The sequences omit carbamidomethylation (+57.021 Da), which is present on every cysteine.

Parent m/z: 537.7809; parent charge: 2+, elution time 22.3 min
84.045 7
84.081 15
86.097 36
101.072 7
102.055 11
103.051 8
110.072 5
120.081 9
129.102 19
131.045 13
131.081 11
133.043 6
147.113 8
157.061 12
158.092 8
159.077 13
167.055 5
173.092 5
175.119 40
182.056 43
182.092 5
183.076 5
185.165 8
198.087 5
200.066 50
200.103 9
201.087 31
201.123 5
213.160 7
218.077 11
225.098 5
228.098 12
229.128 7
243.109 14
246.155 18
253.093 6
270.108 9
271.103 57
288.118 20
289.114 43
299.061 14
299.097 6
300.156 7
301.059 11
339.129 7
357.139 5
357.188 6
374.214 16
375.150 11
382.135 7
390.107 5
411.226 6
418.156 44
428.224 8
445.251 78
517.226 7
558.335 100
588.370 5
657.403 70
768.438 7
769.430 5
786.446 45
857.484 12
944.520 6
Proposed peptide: (carb)-SSAEVIAQAR (99%)
Error: +0.7 ppm; Intensity explained: 77%; Cleavages seen: 9 of 9; Organism: Homo sapiens; Precursor neutral mass: 1073.547 Da; Residues whose order the peaks leave open: none
Assignments: 84.05 imm(E-H2O); 86.10 imm(L/I); 101.07 imm(Q); 102.06 imm(E); 103.05 a1; 131.05 b1; 131.08 internal SA-CO; 158.09 y1-NH3; 159.08 internal SA; 173.09 internal AE-CO; 175.12 y1; 183.08 internal AE-H2O; 185.17 internal VI-CO; 200.07 b2-H2O; 200.10 internal AQ; 201.09 internal AE; 213.16 internal VI; 218.08 b2; 229.13 y2-NH3; 246.16 y2; 270.11 internal SAE-H2O; 271.10 b3-H2O; 288.12 internal SAE; 289.11 b3; 300.16 internal AEV; 357.19 y3-NH3; 374.21 y3; 418.16 b4; 428.22 y4-NH3; 445.25 y4; 517.23 b5; 558.34 y5; 657.40 y6; 768.44 y7-H2O; 786.45 y7; 857.48 y8; 944.52 y9

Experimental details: Sample from Homo sapiens. The sample: material: lung tissue; clinical group: lung squamous cell carcinoma tumor; method: label-free LC-MS/MS, Q Exactive, basic reversed-phase fractionation; fraction: bRPLC fraction 12. Digested with trypsin. MS/MS fragmentation: HCD.